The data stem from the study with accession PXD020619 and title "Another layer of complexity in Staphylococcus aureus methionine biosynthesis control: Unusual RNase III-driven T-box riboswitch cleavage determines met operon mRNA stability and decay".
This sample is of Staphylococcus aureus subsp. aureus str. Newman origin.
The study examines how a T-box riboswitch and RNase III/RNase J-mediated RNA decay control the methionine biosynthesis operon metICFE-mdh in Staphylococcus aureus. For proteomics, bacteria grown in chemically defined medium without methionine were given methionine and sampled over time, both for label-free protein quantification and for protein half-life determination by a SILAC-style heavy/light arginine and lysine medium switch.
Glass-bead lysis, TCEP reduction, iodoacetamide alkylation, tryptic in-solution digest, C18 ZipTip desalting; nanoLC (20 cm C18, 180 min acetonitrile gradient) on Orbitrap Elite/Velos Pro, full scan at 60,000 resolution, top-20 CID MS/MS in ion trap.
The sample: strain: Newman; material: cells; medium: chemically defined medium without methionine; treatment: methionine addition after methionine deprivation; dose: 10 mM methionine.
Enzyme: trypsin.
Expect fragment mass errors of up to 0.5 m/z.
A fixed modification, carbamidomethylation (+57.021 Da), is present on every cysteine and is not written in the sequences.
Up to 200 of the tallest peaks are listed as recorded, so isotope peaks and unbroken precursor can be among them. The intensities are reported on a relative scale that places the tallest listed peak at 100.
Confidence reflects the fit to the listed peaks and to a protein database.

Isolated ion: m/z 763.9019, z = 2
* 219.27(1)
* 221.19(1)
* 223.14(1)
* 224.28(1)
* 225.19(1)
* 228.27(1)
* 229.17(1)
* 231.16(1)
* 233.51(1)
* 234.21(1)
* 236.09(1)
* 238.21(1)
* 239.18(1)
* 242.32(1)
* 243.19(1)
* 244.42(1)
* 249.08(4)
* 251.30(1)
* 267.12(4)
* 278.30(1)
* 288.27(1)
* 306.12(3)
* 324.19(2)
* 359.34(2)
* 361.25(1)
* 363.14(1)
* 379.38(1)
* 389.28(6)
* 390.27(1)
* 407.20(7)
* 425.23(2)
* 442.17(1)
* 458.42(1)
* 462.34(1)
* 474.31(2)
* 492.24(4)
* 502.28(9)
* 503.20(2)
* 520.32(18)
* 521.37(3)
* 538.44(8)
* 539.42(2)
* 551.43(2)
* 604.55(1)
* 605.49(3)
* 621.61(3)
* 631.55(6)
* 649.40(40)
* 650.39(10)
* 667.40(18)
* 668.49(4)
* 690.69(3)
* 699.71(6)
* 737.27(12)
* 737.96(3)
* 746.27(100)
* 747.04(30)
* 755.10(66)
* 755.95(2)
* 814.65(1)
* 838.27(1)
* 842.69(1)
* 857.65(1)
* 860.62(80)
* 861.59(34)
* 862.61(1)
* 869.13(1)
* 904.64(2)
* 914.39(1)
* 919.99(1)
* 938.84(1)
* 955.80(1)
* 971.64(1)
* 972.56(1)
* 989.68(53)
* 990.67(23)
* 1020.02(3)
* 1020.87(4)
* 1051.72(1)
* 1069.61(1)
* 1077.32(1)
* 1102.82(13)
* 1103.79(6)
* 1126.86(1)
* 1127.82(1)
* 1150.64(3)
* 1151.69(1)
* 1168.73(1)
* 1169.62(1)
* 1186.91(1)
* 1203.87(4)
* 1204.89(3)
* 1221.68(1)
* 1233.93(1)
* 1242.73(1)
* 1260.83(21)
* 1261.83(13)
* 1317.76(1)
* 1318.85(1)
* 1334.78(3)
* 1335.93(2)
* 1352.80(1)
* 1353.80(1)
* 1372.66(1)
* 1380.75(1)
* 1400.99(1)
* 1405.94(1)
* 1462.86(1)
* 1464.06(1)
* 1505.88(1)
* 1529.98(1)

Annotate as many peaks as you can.
359.34 [y3 +ALR] | 605.49 [y5 +FV] | 860.62 [y8 +PGT] | 989.68 [y9 +E] | 1102.82 [y10 +I] | 1203.87 [y11 +T] | 1260.83 [y12 +G] | 699.71 [y13^2 +H] | 267.12 [b2 +EH] | 538.44 [b5 +GTI] | 667.40 [b6 +E] | 690.69 [y13-18^2] | 249.08 [b2-18] | 306.12 [b3-18] | 407.20 [b4-18] | 520.32 [b5-18] | 649.40 [b6-18] | 1150.64 [b11-18] | 1334.78 [b13-18] | 755.10 [precursor-18^2] | 539.42 [b5+i] | 650.39 [b6-18+i] | 668.49 [b6+i] | 861.59 [y8+i] | 990.67 [y9+i] | 1103.79 [y10+i] | 1151.69 [b11-18+i] | 1204.89 [y11+i] | 1261.83 [y12+i] | 1335.93 [b13-18+i]

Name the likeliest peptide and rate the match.
#1 EHGTIEPGTFVALR (confidence 99%)

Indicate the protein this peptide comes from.
Uncharacterized protein (NWMN_0347, A0A0H3K6W6), residues 119 to 132.